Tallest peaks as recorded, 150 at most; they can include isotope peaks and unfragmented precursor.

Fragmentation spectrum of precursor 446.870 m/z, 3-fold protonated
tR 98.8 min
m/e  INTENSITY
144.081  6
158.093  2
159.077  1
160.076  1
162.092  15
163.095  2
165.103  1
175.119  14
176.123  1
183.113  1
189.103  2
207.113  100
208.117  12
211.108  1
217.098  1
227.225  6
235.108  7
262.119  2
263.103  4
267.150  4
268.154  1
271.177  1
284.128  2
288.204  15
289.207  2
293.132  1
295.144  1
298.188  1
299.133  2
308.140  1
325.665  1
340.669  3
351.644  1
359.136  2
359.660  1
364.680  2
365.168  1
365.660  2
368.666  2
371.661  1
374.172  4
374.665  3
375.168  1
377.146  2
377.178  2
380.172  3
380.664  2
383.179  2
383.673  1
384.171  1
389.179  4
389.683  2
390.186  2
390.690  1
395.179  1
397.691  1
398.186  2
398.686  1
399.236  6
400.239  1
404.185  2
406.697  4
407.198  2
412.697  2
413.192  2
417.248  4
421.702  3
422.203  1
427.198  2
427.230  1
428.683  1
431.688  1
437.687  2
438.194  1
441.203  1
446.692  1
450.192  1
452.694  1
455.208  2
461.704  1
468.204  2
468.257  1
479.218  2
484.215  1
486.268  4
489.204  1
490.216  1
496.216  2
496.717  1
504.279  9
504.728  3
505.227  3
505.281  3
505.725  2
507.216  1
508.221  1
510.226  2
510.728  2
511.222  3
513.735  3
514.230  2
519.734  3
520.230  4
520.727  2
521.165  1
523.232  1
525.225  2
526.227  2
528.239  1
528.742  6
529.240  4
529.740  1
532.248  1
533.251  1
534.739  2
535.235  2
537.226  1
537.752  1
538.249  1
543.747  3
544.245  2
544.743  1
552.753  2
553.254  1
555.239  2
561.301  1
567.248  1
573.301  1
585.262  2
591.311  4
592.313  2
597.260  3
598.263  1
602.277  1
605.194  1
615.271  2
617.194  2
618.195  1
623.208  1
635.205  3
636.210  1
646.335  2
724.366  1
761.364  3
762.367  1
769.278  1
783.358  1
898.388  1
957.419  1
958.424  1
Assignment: SFFDNISSELR + an aluminium ion in place of three protons (+23.958 Da) (site open)
Posterior probability: 90%
Protein match: Zgc:55673 protein (lsm14b, A8E580) | Protein positions: 316-326 | Taxon: Danio rerio
Peaks accounted for:
158.093: y1-NH3
175.119: y1
176.123: y1 isotope
207.113: a2
208.117: a2 isotope
217.098: b2-H2O
235.108: b2
263.103: internal FD
267.150: internal FF-CO
268.154: internal FF-CO isotope
271.177: y2-NH3
288.204: y2
289.207: y2 isotope
295.144: internal FF
299.133: y5-H2O++
308.140: y5++
364.680: y6++
377.146: internal FDN
412.697: y7-H2O++
413.192: y7-NH3++
421.702: y7++
422.203: y7++ isotope
441.203: y3
479.218: y8++
510.226: y4-H2O
528.239: y4
543.747: y9-H2O++
544.245: y9-H2O++ isotope
544.743: y9-H2O++ 2nd isotope
552.753: y9++
553.254: y9++ isotope
597.260: y5-H2O
598.263: y5-H2O isotope
615.271: y5
898.388: b8
957.419: y8
958.424: y8 isotope

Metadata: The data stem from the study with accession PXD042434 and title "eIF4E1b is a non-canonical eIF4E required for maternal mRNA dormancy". Biological source: Danio rerio. Enzyme: trypsin. Fragmentation method: HCD.